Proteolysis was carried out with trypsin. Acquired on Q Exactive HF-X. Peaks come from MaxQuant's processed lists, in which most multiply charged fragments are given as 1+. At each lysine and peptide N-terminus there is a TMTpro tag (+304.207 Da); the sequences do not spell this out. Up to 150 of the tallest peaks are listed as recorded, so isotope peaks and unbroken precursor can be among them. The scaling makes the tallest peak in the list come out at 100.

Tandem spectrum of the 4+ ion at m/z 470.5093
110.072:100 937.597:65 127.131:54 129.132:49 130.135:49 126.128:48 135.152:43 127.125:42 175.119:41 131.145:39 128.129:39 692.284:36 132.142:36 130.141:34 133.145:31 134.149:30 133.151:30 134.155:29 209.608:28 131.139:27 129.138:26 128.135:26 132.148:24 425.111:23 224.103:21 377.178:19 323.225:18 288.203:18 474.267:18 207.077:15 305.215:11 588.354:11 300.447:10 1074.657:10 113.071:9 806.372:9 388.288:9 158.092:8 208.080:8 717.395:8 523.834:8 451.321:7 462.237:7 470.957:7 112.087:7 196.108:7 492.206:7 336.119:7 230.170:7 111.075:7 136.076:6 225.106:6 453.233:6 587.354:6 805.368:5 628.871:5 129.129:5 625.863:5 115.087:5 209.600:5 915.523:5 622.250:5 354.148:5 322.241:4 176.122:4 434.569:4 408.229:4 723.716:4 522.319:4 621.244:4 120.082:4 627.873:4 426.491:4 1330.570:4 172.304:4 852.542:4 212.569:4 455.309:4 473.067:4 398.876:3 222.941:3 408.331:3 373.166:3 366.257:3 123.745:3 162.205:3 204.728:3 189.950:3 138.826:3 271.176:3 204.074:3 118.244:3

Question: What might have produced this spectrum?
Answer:
1) EAKHIAEDSDR | 0.99

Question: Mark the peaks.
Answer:
110.072,immonium H
111.075,immonium H+i
112.087,immonium R-NH3
126.128,reporter ion
127.125,reporter ion
127.131,reporter ion
128.129,reporter ion
128.135,reporter ion
129.129,reporter ion
129.132,reporter ion
129.138,reporter ion
130.135,reporter ion
130.141,reporter ion
131.139,reporter ion
131.145,reporter ion
132.142,reporter ion
132.148,reporter ion
133.145,reporter ion
133.151,reporter ion
134.149,reporter ion
134.155,reporter ion
135.152,reporter ion
158.092,y1-NH3
175.119,y1
176.122,y1+i
305.215,whole tag
377.178,y3
492.206,y4
621.244,y5
692.284,y6
805.368,y7
937.597,b3
1074.657,b4

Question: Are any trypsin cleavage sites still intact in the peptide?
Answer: The number of missed sites is 1: after K3.

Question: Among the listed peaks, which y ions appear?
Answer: y1, y3, y4, y5, y6 and y7.

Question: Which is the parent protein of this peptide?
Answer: Tropomyosin beta chain (TPM2, P07951), residues 150 to 160.